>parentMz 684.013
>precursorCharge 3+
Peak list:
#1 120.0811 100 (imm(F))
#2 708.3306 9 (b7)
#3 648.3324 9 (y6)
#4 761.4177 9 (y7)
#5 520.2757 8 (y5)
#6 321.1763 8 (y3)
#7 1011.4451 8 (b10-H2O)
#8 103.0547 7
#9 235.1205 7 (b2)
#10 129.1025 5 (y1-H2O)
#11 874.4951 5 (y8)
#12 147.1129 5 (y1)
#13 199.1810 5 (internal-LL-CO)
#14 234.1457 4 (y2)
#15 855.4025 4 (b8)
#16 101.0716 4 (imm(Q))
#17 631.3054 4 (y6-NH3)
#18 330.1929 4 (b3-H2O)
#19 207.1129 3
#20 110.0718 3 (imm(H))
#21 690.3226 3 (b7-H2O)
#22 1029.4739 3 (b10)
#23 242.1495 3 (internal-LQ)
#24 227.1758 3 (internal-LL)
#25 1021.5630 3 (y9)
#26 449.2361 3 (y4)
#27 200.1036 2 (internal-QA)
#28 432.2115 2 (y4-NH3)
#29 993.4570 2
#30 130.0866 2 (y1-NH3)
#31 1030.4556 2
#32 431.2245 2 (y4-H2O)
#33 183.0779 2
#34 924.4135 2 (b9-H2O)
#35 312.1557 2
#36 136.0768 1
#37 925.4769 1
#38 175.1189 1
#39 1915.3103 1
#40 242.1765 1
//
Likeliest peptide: HPLSASDFSSFLLQAQSSK
Estimated probability: 99%
Modified residues: none; Elemental formula: C91H140N24O30; Calculated monoisotopic mass: 2049.0167 Da; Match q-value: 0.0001; Protein match: ABC transporter substrate-binding protein (H16_A3660, Q0K5K4); Protein positions: 203-221; Protein's organism: Cupriavidus necator; Precursor neutral mass: 2049.017 Da; Residues whose order the peaks leave open: H1-P2, L3-D7

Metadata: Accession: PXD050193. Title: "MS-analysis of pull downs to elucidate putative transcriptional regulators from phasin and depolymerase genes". Sample source (organism): Cupriavidus necator H16. Cleaved with trypsin. Instrument for these spectra: Q Exactive HF. Processing: isotope clusters collapsed and converted to charge 1; other peaks left as measured.